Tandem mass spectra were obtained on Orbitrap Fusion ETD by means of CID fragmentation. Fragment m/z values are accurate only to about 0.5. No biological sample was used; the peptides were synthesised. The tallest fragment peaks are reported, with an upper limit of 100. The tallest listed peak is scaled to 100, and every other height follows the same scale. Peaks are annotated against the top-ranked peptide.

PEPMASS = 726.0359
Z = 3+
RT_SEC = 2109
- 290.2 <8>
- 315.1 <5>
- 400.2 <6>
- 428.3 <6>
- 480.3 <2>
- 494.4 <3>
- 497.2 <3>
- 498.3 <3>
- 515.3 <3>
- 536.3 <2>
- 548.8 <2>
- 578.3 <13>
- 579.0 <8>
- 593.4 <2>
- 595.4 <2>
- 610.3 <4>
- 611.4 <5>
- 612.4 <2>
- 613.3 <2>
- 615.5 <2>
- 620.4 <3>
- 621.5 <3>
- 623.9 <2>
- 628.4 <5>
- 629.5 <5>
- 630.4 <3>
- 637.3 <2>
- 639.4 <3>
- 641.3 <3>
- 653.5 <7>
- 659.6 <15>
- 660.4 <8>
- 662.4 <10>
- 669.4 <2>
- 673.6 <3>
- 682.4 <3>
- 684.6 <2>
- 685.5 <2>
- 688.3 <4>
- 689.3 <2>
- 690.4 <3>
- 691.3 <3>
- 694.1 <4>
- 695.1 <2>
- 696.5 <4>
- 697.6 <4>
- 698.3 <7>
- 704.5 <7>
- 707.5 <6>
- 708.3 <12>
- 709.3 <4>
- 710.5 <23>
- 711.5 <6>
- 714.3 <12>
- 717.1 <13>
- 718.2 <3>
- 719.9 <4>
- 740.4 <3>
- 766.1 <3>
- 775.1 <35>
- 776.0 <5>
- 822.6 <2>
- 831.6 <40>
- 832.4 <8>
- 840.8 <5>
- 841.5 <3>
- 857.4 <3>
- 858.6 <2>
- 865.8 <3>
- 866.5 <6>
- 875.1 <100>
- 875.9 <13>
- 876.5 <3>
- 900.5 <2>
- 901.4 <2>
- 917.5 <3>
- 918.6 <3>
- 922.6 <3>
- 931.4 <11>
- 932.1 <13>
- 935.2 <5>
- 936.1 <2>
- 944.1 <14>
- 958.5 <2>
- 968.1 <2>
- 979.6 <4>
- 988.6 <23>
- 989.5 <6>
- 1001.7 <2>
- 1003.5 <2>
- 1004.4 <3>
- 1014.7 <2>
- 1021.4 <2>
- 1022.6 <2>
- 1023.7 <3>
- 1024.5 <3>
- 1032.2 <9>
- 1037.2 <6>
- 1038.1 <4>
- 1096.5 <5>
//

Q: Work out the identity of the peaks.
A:
290.2,y2
578.3,y10 2+
710.5,y12 2+
775.1,y13 2+
831.6,y14 2+
875.1,y15 2+
931.4,y16 2+
988.6,y17 2+
1032.2,y18 2+
315.1,b3
428.3,b4
515.3,b5
628.4,b6
1021.4,b9
944.1,b17 2+
659.6,y17 3+ or y11 2+

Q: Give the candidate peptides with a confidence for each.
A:
* LSNLSLETYPAPRESLDDR | 0.99

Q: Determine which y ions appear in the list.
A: y2, y10, y12, y13, y14, y15, y16, y17 and y18.